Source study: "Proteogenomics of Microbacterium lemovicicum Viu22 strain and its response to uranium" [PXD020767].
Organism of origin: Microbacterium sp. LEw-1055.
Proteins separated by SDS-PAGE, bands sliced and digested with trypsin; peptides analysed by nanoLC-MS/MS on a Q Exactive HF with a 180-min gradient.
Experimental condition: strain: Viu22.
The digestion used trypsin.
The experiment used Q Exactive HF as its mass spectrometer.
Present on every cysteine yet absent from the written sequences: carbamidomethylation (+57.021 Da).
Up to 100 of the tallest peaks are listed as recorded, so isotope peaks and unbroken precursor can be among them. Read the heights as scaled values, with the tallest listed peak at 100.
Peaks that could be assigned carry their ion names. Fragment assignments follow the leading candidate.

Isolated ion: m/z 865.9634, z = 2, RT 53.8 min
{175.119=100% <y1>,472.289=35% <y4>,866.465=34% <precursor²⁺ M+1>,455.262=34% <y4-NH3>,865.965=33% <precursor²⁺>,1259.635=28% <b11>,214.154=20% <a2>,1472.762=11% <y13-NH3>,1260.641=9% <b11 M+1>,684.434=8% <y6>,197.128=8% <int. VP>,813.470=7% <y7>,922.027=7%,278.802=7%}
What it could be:
- QLGNYGREEIVPTVR [highly likely]
Mods: none
Error: +0.6 ppm
Backbone bonds with an ion: 4 of 14
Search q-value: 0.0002
Measured neutral mass: 1729.912 Da